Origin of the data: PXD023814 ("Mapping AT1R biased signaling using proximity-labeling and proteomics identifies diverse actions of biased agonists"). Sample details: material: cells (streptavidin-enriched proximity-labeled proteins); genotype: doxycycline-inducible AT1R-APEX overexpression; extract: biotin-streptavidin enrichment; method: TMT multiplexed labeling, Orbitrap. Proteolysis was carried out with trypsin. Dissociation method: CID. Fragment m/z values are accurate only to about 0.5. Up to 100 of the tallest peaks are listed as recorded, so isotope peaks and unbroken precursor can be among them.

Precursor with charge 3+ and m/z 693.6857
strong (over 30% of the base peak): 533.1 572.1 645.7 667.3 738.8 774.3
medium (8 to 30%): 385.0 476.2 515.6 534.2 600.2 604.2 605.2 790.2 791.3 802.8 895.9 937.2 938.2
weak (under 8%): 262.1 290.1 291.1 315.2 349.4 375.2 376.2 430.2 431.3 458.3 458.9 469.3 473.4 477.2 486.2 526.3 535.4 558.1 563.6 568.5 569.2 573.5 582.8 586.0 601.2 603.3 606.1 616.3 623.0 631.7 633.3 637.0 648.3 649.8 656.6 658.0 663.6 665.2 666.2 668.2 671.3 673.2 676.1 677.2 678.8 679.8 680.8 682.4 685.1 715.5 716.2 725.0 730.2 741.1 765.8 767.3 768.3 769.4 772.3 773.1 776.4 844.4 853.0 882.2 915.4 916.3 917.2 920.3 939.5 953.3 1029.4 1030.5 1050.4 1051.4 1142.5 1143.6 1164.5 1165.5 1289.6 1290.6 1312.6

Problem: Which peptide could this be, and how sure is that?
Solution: (tmt)-NAANPAFNLFWAGWDR (confidence 0.99)

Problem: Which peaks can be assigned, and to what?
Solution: {"290.1": "y2", "385.0": "b6++", "476.2": "y3", "477.2": "y3 13C", "515.6": "b8++", "533.1": "y4", "534.2": "y4 13C", "572.1": "b9++", "600.2": "b4", "601.2": "b4 13C", "604.2": "y5", "605.2": "y5 13C", "645.7": "b10++", "738.8": "b11++", "768.3": "b6", "774.3": "b12++", "790.2": "y6", "802.8": "b13++", "895.9": "b14++", "915.4": "b7", "916.3": "b7 13C", "937.2": "y7", "1029.4": "b8"}

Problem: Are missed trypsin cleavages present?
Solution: Zero missed sites.